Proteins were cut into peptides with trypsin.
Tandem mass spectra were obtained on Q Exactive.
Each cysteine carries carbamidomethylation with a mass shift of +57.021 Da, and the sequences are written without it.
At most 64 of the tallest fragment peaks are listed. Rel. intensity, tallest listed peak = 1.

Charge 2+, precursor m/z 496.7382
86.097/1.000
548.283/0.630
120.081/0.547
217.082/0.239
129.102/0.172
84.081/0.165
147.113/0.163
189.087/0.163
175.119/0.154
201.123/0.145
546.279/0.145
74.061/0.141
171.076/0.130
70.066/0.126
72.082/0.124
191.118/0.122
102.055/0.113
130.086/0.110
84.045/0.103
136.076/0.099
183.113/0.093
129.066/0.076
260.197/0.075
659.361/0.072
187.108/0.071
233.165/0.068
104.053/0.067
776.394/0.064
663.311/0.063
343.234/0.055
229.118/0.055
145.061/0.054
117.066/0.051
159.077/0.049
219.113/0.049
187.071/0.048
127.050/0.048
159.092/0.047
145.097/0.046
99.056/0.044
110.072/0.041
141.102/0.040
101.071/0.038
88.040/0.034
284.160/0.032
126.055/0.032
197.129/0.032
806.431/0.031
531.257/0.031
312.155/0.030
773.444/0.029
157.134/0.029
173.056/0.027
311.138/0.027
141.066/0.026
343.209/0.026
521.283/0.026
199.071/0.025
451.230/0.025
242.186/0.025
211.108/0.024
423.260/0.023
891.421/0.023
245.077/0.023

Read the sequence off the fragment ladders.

The precursor has m/z 496.7382 and charge 2+, which gives a neutral mass of 991.462 Da.

y series, C-terminal end first, starting from the mass of water plus a proton (19.018):
y1 175.119: +156.101 = R
y3 451.230: +276.111 = a gap that fits E + F (order open)
y4 548.283: +97.053 = P
y5 663.311: +115.028 = D
y6 776.394: +113.083 = L/I
y7 891.421: +115.027 = D
Subtracting the last y ion from MH+: 101.05 = T

Sequence with mass gaps: TDLDP<gap 276.111>R. L = Leu or Ile.

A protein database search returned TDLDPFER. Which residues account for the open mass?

276.111 = FE (calculated 276.111)
Whole peptide: calculated 991.461 Da, measured 991.462.

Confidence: secure
Annotation: 86.097 = Imm-L/I, 548.283 = y4, 120.081 = Imm-F, 217.082 = b2, 189.087 = a2, 175.119 = y1, 201.123 = internal-DL-CO, 74.061 = a1, 70.066 = Imm-P, 102.055 = Imm-E, 84.045 = Imm-E-H2O, 776.394 = y6, 663.311 = y5, 229.118 = internal-DL, 88.040 = Imm-D, 531.257 = y4-NH3, 312.155 = b3-H2O, 199.071 = b2-H2O, 451.230 = y3, 891.421 = y7